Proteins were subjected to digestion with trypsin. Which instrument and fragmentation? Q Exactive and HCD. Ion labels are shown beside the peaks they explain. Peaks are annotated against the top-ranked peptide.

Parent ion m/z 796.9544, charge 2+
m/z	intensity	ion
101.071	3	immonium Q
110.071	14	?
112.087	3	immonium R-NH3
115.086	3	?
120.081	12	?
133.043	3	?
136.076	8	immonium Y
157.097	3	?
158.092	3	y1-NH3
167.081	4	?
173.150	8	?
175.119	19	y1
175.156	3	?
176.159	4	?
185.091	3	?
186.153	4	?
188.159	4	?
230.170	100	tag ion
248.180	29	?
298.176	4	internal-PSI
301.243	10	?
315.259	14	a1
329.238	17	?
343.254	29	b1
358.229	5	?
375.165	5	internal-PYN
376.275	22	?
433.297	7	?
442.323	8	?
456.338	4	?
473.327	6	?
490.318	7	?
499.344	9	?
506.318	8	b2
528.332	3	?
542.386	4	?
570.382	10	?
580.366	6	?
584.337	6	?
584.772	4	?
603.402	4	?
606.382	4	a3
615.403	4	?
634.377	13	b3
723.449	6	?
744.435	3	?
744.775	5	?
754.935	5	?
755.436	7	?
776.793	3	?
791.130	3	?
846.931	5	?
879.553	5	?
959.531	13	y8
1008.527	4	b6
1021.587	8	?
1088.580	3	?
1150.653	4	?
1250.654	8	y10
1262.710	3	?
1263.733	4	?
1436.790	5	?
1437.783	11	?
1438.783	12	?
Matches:
  [+229.1629]-LYQPYNPSILR [confident, 99%]
Mods: a TMT 6/10/11-plex tag on the N-terminus
Calculated mass: 1591.8925 Da
Error: +1.1 ppm
Bonds covered: 5 of 10
Neutral mass: 1591.894 Da